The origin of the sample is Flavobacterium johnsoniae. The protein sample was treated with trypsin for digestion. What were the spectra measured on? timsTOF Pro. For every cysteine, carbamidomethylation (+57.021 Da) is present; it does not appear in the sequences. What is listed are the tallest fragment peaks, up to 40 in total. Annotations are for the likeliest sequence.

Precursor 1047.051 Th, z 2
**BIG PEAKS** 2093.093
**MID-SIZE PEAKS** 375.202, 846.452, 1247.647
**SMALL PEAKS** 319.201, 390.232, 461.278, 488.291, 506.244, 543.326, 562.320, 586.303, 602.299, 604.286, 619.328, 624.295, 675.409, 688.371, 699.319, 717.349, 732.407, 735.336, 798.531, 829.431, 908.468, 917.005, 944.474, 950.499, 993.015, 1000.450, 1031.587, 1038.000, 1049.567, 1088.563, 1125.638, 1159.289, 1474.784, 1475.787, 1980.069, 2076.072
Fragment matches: 319.201 y3; 375.202 b3; 390.232 y4; 461.278 y5; 488.291 b4; 506.244 internal-FNLM; 562.320 y6; 602.299 b5-NH3; 619.328 b5; 675.409 y7; 829.431 b7-NH3; 846.452 b7; 908.468 y17-NH3²⁺; 1031.587 y10; 1247.647 y12; 1474.784 y14; 1475.787 y14 iso1; 2093.093 precursor
Candidate peptides:
#1 IFNLMNIDTQEVLTAAATK (prob. 0.99)
PTMs: none
Calculated monoisotopic mass: 2092.0874 Da
Explained intensity: 72%
Backbone bonds with an ion: 10 of 18
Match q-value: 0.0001